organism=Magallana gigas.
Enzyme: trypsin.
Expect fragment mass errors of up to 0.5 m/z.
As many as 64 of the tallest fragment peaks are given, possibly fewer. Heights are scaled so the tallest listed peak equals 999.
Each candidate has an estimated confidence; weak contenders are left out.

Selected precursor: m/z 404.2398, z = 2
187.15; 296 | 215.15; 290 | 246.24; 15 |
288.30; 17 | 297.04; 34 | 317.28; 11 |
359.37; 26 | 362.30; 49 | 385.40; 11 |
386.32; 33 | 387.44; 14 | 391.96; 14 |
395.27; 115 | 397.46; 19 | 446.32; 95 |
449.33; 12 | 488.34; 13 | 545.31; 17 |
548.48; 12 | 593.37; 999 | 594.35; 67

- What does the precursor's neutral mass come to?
  Neutral mass: 806.465 Da; formula: (m/z − 1.00728) × 2.

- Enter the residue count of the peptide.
  7 amino acid residues.

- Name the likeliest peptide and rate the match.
  1. TLFSLAR 0.99

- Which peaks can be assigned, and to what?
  {"593.37": "y5", "187.15": "a2", "215.15": "b2", "395.27": "p-H2O^2+", "446.32": "y4", "594.35": "y5 isotope", "362.30": "b3", "359.37": "y3", "246.24": "y2", "449.33": "b4"}

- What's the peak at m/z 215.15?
  Ion b2 is the peak at m/z 215.15: the first 2 residues (TL), charge 1+.

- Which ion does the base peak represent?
  m/z 593.37 is y5: the last 5 residues (FSLAR), charge 1+.